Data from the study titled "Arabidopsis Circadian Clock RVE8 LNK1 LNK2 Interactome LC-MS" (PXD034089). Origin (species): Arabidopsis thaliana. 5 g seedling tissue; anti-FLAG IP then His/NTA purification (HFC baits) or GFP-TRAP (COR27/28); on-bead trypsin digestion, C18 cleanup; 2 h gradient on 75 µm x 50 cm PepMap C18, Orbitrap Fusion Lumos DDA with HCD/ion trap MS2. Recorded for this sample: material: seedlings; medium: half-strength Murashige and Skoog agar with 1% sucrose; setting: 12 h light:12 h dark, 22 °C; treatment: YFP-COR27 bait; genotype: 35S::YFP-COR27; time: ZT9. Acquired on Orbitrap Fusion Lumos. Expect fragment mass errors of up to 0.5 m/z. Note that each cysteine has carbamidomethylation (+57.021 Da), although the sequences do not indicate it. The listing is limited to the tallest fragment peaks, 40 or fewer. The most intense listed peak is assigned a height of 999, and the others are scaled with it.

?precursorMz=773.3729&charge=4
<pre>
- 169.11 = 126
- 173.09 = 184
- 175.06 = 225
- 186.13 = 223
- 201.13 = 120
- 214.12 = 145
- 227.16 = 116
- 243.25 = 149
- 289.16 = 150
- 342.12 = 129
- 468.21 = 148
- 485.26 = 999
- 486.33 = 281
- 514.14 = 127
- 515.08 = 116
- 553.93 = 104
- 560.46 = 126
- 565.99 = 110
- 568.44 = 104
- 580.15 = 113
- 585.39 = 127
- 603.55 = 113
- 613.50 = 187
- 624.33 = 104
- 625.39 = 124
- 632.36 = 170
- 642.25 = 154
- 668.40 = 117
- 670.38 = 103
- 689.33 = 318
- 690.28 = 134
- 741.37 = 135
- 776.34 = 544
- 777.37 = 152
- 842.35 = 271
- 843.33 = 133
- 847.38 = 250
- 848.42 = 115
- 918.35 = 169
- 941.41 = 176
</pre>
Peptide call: unidentified
Neutral mass: 3089.462 Da